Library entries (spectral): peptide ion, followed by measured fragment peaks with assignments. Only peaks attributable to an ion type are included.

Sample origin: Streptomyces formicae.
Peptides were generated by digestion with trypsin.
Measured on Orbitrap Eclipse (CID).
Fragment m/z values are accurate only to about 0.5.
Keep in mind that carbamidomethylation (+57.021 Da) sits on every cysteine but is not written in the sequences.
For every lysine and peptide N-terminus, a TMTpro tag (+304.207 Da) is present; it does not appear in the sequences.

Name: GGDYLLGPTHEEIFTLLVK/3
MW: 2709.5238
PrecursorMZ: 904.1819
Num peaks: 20
451.29 68 y1
550.35 49 y2
658.33 19 b10++
663.45 70 y3
722.84 18 b11++
776.65 28 y4
787.29 49 b12++
843.95 69 b13++
877.76 21 y5
917.49 30 b14++
923.50 27 b6
958.96 76 b15-H2O++
968.42 51 b15++
1025.03 40 b16++
1081.05 100 b17++
1089.58 23 y16++
1131.10 81 b18++
1160.62 19 b9-H2O
1178.62 28 b9
1315.67 17 b10
Probability correct: 99%

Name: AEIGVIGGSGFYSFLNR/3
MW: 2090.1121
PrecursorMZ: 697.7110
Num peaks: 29
289.10 26 y2
402.28 23 y3
501.26 40 b8++
544.83 26 b9++
549.31 40 y4
550.33 14 y4 iso1
573.34 15 b10++
602.75 15 y11++
636.35 60 y5
637.23 24 y5 iso1
646.82 50 b11++
675.34 28 b4
728.88 45 b12++
772.36 23 b13++
774.48 100 b5
775.48 46 b5 iso1
799.42 37 y6
887.48 47 b6
888.52 27 b6 iso1
902.45 69 b15++
944.57 11 b7
946.46 23 y7
1003.42 42 y8
1004.52 33 y8 iso1
1147.56 11 y10
1186.52 11 y11-H2O
1187.53 16 y11-NH3
1204.50 22 y11
1205.49 20 y11 iso1
Probability correct: 99%

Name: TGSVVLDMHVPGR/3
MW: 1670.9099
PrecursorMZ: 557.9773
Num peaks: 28
329.20 94 y3
348.64 28 y6++
406.15 18 b1 or y7++
428.24 61 y4
429.19 6 y4 iso1
431.24 17 b6++
462.75 26 y8++
463.26 13 b2
488.81 7 b7++
512.31 17 y9++
550.27 10 b3
565.26 56 y5
566.31 8 y5 iso1
622.84 76 b9++
649.38 81 b4
650.30 8 b4 iso1
672.42 100 b10++
696.38 23 y6
748.51 49 b5
811.37 46 y7
812.37 14 y7 iso1
861.50 12 b6
924.45 24 y8
925.58 8 y8 iso1
976.55 39 b7
977.47 9 b7 iso1
1107.59 26 b8
1108.54 7 b8 iso1
Probability correct: 99%

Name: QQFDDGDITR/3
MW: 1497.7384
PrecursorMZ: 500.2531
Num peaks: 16
175.12 6 y1
276.15 10 y2
389.17 19 y3
396.15 12 y7++
433.28 28 b1
469.72 44 y8++ or b5++
533.72 7 y9++
555.67 7 b7++
561.31 100 y5 or b2
676.34 34 y6
677.24 9 y6 iso1
708.36 9 b3
773.30 11 y7-H2O
791.38 66 y7
792.35 12 y7 iso1
938.37 11 y8 or b5
Probability correct: 99%